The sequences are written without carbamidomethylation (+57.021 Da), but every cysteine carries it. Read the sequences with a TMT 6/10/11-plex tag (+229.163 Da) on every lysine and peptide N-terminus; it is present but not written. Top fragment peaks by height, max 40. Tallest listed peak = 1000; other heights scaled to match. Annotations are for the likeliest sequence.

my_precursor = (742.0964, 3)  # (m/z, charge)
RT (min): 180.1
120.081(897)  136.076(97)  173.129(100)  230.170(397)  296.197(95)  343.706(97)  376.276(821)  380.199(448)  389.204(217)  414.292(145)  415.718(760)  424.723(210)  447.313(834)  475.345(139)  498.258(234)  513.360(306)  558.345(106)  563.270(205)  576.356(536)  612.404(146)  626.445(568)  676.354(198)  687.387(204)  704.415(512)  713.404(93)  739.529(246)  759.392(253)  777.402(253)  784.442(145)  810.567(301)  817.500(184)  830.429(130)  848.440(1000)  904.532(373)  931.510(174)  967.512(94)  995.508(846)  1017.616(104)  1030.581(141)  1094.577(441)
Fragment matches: 376.28 [y_1+ +K], 447.31 [y_2+ +A], 576.36 [y_3+ +E], 704.42 [y_4+ +Q], 817.50 [y_5+ +L], 904.53 [y_6+ +S], 1017.62 [y_7+ +I], 563.27 [b_3+ +DM(ox)A], 676.35 [b_4+ +L], 777.40 [b_5+ +T], 848.44 [b_6+ +A], 995.51 [b_7+ +F], 1094.58 [b_8+ +V], 558.35 [y_3-H2O+], 687.39 [y_4-NH3+], 343.71 [y_4-H2O++], 713.40 [b_5-CH4SO+], 759.39 [b_5-H2O+], 784.44 [b_6-CH4SO+], 830.43 [b_6-H2O+], 931.51 [b_7-CH4SO+], 1030.58 [b_8-CH4SO+], 967.51 [a_7+], 120.08 [immonium F], 230.17 [intact tag]
Proposed sequence: DM(ox)ALTAFVLISLQEAK
Confidence in the match: 0.99
Modifications: oxidation on M2
Formula: C95[13C]8H172N20[15N]2O29S
Explained intensity: 69%
Bond coverage: 13 of 15
Protein: Complement C3 (C3, P01024)
Location: 1140-1155

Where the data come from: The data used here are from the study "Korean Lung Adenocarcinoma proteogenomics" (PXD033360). Taxonomy: Homo sapiens. Conditions of this sample: material: lung tissue; clinical group: never-smoker lung adenocarcinoma without EGFR or ALK alteration; extract: tryptic peptides, high-pH reversed-phase fraction, global proteome; fraction: 19. Cleavage enzyme: trypsin. Peptides were fragmented with HCD and the spectra were recorded on Q Exactive.